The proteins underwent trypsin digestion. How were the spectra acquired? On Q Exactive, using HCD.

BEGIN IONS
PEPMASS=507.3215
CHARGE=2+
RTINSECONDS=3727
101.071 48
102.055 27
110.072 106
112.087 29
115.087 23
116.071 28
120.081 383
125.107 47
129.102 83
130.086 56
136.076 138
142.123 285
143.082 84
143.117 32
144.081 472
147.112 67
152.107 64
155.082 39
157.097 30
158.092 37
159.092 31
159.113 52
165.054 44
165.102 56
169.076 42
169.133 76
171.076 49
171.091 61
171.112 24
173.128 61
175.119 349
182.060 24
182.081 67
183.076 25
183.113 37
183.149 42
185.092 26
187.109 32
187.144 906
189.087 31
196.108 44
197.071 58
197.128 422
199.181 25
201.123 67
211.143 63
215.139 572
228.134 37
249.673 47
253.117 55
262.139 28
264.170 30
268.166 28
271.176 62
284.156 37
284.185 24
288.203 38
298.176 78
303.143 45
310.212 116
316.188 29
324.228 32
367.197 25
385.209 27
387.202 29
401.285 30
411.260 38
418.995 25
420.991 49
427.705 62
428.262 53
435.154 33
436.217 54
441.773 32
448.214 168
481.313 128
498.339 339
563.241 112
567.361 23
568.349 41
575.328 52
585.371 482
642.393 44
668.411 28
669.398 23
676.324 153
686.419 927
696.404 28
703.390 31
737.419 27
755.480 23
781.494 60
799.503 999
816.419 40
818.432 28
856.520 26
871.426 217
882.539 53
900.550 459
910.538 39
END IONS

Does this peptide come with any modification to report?
Modifications to report: none.

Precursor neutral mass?
Neutral mass = 2 × (m/z − 1.00728) = 1012.628 Da.

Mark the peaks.
112.09 is imm R-NH3, 157.10 is SP-CO internal, 158.09 is y1-NH3, 171.08 is TS-H2O internal, 175.12 is y1, 183.15 is PL-CO internal, 185.09 is SP internal, 187.14 is a2, 189.09 is TS internal, 197.13 is b2-H2O, 211.14 is PL internal, 215.14 is b2, 249.67 is y4^2, 271.18 is y2-NH3, 284.19 is y5-H2O^2, 288.20 is y2, 298.18 is SPL internal, 310.21 is b3-H2O, 316.19 is TLT internal, 324.23 is PLL internal, 401.29 is y3, 411.26 is b4-H2O, 441.77 is y8-H2O^2, 481.31 is y4-NH3, 498.34 is y4, 567.36 is y5-H2O, 568.35 is y5-NH3, 585.37 is y5, 668.41 is y6-H2O, 669.40 is y6-NH3, 686.42 is y6, 781.49 is y7-H2O, 799.50 is y7, 882.54 is y8-H2O, 900.55 is y8

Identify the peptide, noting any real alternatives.
ITLTSPLLR
Probability: 99%